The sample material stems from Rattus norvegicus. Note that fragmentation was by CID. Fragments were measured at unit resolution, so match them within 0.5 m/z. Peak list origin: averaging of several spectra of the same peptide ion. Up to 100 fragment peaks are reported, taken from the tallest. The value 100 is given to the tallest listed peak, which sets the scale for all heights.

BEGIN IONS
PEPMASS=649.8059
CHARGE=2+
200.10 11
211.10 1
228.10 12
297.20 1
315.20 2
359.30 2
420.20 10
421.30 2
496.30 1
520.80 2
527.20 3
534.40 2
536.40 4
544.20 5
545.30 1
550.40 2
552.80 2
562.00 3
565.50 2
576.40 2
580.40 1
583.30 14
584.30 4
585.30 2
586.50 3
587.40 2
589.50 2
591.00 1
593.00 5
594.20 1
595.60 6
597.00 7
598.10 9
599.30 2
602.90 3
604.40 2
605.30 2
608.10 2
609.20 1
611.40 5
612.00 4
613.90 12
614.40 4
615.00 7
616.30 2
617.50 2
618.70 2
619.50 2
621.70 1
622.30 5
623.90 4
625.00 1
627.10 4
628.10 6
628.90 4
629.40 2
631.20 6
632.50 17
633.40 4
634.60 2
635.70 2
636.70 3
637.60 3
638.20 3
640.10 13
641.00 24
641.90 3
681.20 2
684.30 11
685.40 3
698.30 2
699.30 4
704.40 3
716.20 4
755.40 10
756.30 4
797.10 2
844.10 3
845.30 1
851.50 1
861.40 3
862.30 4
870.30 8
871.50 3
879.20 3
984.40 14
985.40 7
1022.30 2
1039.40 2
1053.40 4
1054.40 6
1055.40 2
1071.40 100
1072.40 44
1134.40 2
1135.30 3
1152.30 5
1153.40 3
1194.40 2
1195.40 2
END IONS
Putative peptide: NISNDATYC[Carbamidomethyl]IK, probability 99%
Mods: carbamidomethylation on C9
Molecular formula: C54H87N15O20S
Calculated mass: 1297.5973 Da
Matched intensity: 59%
Order taken from the database: N1-I2, C9-K11
Assigned peaks:
| m/z | ion |
|---|---|
| 420.20 | y3 |
| 583.30 | y4 |
| 684.30 | y5 |
| 755.40 | y6 |
| 870.30 | y7 |
| 984.40 | y8 |
| 1071.40 | y9 |
| 228.10 | b2 |
| 544.20 | b5 |
| 716.20 | b7 |
| 1053.40 | y9-H2O |
| 1054.40 | y9-NH3 |
| 527.20 | b5-NH3 |
| 598.10 | b6-NH3 |
| 698.30 | b7-H2O |
| 699.30 | b7-NH3 |
| 861.40 | b8-H2O |
| 862.30 | b8-NH3 |
| 200.10 | a2 |
| 641.00 | prec-H2O++ |
| 421.30 | y3 isotope |
| 545.30 | b5 isotope |
| 584.30 | y4 isotope |
| 685.40 | y5 isotope |
| 756.30 | y6 isotope |
| 985.40 | y8 isotope |
| 1055.40 | y9-NH3 isotope |
| 1072.40 | y9 isotope |